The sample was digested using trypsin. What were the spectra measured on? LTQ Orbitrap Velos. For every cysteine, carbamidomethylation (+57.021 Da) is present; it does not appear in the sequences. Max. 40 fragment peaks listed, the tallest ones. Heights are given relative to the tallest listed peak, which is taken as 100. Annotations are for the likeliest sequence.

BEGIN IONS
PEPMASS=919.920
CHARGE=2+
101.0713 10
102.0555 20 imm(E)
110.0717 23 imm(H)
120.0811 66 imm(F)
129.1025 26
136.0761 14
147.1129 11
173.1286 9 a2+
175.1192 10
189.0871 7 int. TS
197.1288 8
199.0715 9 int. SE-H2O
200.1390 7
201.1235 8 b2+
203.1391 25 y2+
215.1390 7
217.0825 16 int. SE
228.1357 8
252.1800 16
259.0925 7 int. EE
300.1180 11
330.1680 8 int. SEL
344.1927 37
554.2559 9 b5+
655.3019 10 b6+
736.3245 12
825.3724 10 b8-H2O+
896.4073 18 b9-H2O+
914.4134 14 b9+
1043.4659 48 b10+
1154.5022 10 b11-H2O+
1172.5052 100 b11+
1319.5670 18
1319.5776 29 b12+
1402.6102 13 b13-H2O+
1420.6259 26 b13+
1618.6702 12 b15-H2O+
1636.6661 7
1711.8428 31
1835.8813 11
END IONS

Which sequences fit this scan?
SIHSETSTAEEFTSELA
Confidence: confident, 99%